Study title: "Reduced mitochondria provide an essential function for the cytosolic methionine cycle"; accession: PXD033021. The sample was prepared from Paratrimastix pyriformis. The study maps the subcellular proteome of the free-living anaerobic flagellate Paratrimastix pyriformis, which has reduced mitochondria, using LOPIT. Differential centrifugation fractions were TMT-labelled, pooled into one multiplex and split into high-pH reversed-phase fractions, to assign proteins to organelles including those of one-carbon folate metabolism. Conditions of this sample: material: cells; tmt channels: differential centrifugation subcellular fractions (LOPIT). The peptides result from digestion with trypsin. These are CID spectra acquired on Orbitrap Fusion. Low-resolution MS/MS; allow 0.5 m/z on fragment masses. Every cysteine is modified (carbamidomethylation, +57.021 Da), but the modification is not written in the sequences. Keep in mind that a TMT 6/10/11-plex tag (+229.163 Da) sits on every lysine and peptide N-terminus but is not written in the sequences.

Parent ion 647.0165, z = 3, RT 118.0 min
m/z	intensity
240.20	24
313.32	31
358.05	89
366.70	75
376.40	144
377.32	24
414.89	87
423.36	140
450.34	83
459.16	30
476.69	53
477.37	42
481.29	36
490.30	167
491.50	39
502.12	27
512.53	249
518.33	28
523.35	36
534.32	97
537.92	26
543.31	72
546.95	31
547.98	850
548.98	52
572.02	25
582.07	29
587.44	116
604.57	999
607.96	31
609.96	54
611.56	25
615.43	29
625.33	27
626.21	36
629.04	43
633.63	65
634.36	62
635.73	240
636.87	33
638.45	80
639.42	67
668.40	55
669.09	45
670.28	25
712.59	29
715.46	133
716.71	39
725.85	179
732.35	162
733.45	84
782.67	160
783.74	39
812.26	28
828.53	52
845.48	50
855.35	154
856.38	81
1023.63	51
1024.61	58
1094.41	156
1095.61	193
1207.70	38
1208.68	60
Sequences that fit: {"EFSFDPAALQNNK": "firm, 99%"}
Formula: C82[13C]8H137N19[15N]2O26
Monoisotopic mass: 1938.0253 Da
Matched intensity: 63%
Cleavages seen: 8 of 12
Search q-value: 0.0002
Protein match: V-type proton ATPase subunit C (PAPYR_2569, A0ABQ8USQ3)
Protein positions: 242-254
Assignments: 366.70 (y4 2+), 376.40 (y1), 377.32 (y1 isotope), 423.36 (y5 2+), 476.69 (b6 2+), 490.30 (y2), 512.53 (b7 2+), 547.98 (b8 2+), 587.44 (y3-NH3), 604.57 (b9 2+ or y3), 668.40 (b10 2+), 715.46 (y4-NH3), 725.85 (b11 2+), 732.35 (y4), 733.45 (y4 isotope), 828.53 (y5-NH3), 845.48 (y5), 855.35 (b5), 856.38 (b5 isotope), 1023.63 (b7), 1094.41 (b8), 1207.70 (b9)